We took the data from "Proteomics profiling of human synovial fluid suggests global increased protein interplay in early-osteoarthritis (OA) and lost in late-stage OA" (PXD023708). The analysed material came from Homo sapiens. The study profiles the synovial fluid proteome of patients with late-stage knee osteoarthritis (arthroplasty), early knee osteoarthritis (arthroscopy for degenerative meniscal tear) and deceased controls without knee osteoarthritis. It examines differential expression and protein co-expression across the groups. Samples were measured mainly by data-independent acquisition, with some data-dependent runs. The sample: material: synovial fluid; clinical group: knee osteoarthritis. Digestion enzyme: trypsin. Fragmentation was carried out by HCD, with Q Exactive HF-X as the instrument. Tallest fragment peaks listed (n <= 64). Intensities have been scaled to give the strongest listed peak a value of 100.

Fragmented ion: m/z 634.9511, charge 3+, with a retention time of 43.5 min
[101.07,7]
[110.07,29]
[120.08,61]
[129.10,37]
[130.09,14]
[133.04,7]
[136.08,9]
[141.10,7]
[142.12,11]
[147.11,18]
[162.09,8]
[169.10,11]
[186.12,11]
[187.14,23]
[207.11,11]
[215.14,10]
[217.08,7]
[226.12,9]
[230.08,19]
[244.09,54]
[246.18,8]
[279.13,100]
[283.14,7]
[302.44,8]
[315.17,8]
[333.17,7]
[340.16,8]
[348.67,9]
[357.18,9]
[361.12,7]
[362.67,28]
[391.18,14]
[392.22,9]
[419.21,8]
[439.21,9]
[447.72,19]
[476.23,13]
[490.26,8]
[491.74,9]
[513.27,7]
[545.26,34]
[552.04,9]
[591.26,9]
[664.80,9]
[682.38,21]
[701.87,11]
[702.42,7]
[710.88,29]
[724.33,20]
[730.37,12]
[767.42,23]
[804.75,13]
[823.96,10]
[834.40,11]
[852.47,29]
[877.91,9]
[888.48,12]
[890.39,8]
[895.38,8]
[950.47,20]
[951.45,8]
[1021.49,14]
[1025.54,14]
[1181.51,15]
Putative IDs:
- ITDNMFC[Carbamidomethyl]AGYK[Carbamidomethyl]PDEGK	very likely, 90%
Modified residues: carbamidomethylation on C7 and carbamidomethylation on K11
Monoisotopic mass: 1901.8288 Da
Mass error: +1.4 ppm
Explained intensity: 34%
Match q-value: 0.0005
From protein: Prothrombin (F2, P00734)
Species: Homo sapiens
Peaks accounted for:
[101.07,7] unassigned
[110.07,29] unassigned
[120.08,61] F immonium
[129.10,37] y1-H2O
[130.09,14] y1-NH3
[133.04,7] C(cam) immonium
[136.08,9] Y immonium
[141.10,7] unassigned
[142.12,11] unassigned
[147.11,18] y1
[162.09,8] unassigned
[169.10,11] unassigned
[186.12,11] y2-H2O
[187.14,23] a2
[207.11,11] unassigned
[215.14,10] b2
[217.08,7] unassigned
[226.12,9] unassigned
[230.08,19] unassigned
[244.09,54] unassigned
[246.18,8] unassigned
[279.13,100] unassigned
[283.14,7] unassigned
[302.44,8] unassigned
[315.17,8] y3-H2O
[333.17,7] y3
[340.16,8] unassigned
[348.67,9] unassigned
[357.18,9] y6-NH3(2+)
[361.12,7] internal DNM
[362.67,28] unassigned
[391.18,14] unassigned
[392.22,9] unassigned
[419.21,8] unassigned
[439.21,9] unassigned
[447.72,19] unassigned
[476.23,13] unassigned
[490.26,8] unassigned
[491.74,9] unassigned
[513.27,7] unassigned
[545.26,34] y5
[552.04,9] unassigned
[591.26,9] y10(2+)
[664.80,9] y11(2+)
[682.38,21] unassigned
[701.87,11] unassigned
[702.42,7] unassigned
[710.88,29] unassigned
[724.33,20] unassigned
[730.37,12] y6
[767.42,23] unassigned
[804.75,13] unassigned
[823.96,10] unassigned
[834.40,11] unassigned
[852.47,29] unassigned
[877.91,9] unassigned
[888.48,12] unassigned
[890.39,8] unassigned
[895.38,8] y15(2+)
[950.47,20] y8
[951.45,8] unassigned
[1021.49,14] y9
[1025.54,14] unassigned
[1181.51,15] y10